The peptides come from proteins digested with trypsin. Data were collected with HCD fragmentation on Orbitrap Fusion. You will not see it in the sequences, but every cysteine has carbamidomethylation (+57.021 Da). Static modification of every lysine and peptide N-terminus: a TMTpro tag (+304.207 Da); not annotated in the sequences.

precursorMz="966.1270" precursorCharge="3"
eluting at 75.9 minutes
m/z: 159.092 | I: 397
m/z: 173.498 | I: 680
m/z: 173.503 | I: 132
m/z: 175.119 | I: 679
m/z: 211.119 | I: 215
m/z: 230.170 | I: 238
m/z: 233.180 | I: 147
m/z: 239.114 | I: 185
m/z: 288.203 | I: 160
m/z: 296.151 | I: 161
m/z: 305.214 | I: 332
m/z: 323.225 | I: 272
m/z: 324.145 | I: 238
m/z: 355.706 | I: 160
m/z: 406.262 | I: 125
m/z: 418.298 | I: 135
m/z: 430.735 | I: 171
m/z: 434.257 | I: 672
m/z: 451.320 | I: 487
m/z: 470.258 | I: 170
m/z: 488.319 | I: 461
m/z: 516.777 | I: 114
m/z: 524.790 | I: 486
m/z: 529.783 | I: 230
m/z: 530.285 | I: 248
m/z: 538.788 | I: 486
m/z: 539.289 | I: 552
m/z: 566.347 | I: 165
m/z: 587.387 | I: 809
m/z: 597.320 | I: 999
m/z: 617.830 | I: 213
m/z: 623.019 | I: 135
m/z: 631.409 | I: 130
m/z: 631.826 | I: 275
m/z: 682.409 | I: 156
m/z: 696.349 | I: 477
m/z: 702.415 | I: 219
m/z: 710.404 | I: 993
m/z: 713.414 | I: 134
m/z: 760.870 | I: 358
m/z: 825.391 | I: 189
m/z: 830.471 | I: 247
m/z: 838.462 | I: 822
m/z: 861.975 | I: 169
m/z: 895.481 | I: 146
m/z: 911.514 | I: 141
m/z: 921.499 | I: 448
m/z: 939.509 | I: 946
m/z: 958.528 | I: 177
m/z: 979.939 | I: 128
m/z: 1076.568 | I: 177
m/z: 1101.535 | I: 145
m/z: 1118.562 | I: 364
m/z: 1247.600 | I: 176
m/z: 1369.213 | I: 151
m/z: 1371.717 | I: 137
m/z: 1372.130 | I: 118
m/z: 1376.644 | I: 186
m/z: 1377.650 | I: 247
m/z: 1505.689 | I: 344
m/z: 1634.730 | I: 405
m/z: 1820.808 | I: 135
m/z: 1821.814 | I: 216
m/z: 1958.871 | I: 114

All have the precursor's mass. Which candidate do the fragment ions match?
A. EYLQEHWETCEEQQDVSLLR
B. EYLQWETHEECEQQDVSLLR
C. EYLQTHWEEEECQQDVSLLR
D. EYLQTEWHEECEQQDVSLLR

Choice C, EYLQTHWEEEECQQDVSLLR. b and y ion matches: 13 for A, 17 for B, 24 for C and 18 for D.

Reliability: 99%
Peak labels:
m/z 159.09: Imm-W
m/z 175.12: y1+
m/z 211.12: internal TH-CO
m/z 239.11: internal TH
m/z 288.20: y2+
m/z 296.15: internal HW-CO
m/z 305.21: cleaved tag
m/z 324.15: internal HW
m/z 406.26: a1+
m/z 434.26: b1+
m/z 488.32: y4+
m/z 529.78: b6-H2O++
m/z 530.29: b6-H2O++ M+1
m/z 538.79: b6++
m/z 539.29: b6++ M+1
m/z 587.39: y5+
m/z 597.32: b2+
m/z 631.83: b7++
m/z 682.41: a3+
m/z 696.35: b8++
m/z 702.42: y6+
m/z 710.40: b3+
m/z 760.87: b9++
m/z 825.39: b10++
m/z 830.47: y7+
m/z 838.46: b4+
m/z 911.51: a5+
m/z 921.50: b5-H2O+
m/z 939.51: b5+
m/z 958.53: y8+
m/z 1076.57: b6+
m/z 1101.54: y9-NH3+
m/z 1118.56: y9+
m/z 1247.60: y10+
m/z 1376.64: y11+
m/z 1377.65: y11+ M+1
m/z 1505.69: y12+
m/z 1634.73: y13+
m/z 1820.81: y14+
m/z 1821.81: y14+ M+1